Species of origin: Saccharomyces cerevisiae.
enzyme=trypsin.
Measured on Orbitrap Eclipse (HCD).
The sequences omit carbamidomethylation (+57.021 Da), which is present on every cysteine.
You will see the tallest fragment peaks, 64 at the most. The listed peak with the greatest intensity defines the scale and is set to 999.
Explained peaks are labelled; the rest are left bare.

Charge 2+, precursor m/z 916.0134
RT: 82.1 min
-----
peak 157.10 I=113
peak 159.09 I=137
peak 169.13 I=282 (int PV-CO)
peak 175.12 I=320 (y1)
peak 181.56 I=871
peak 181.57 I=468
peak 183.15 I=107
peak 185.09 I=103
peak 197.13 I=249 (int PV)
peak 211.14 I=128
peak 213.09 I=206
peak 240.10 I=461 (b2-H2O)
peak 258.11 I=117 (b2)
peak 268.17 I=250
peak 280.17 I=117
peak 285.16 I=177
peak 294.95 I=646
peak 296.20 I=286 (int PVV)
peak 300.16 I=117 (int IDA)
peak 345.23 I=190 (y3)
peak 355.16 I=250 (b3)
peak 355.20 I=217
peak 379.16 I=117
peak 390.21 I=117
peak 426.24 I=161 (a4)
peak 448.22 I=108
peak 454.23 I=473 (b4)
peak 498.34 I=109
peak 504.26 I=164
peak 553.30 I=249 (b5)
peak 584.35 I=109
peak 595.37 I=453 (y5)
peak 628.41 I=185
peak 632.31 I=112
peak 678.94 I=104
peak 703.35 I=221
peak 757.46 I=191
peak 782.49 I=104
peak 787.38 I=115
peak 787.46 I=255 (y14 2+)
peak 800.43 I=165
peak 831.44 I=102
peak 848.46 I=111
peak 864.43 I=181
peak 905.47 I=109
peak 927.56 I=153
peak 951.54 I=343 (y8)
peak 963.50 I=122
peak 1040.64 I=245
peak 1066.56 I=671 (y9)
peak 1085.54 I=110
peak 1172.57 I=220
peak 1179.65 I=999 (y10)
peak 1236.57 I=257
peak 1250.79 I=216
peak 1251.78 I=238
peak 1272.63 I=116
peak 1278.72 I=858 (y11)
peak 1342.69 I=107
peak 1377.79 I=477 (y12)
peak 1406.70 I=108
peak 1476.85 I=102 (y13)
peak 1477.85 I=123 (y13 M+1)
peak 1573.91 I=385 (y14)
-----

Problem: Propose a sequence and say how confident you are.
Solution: (ac)-SQPVVVIDAK(ac)DHLLGR
Confidence: 0.99
Lower-ranked matches: none

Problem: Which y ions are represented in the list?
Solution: y1, y3, y5, y8, y9, y10, y11, y12, y13 and y14.

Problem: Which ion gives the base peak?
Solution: The ion y10 gives the peak at m/z 1179.65; it corresponds to the last 10 residues (IDAKDHLLGR), charge 1+.